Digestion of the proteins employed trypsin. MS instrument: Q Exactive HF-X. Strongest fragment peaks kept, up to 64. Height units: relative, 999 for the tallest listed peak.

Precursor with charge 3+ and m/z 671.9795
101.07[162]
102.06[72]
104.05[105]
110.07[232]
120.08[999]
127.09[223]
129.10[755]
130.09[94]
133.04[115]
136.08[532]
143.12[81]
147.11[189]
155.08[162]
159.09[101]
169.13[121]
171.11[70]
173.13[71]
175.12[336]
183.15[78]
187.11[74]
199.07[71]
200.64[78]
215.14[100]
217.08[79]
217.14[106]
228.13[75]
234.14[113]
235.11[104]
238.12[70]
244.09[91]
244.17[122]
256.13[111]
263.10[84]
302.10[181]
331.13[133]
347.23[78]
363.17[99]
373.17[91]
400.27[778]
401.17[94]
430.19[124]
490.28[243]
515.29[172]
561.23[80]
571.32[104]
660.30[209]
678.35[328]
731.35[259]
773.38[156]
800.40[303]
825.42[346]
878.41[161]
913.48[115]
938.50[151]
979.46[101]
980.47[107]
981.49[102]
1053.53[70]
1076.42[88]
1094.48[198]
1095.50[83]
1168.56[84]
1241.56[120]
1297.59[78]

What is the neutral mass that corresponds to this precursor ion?
(m/z − 1.00728) × 3 = 2012.917 Da.

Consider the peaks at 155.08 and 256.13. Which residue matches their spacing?
They sit 101.05 apart, and that matches threonine (T) (residue mass 101.05).

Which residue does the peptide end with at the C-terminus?
R = arginine.

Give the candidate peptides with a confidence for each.
GPTADQFEDDLFYDPKR (0.99)

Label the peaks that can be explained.
Q immonium	101.07
E immonium	102.06
F immonium	120.08
a2	127.09
Y immonium	136.08
b2	155.08
y1	175.12
y3 2+	200.64
a3	228.13
b3-H2O	238.12
int(DQ)	244.09
b3	256.13
y3	400.27
y4	515.29
int(PTADQF)	660.30
y5	678.35
y6	825.42
y7	938.50
y8	1053.53
b10	1076.42
y9	1168.56

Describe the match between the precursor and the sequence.
Referenced to the computed m/z of 671.9778, the error is +2.5 ppm.

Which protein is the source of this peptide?
Glutathione peroxidase (DPMN_032322, A0A9D4RHV2, Dreissena polymorpha), residues 79 to 95.

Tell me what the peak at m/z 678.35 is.
You are looking at y5 at m/z 678.35, which corresponds to the last 5 residues (YDPKR), charge 1+.

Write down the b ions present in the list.
b2, b3 and b10.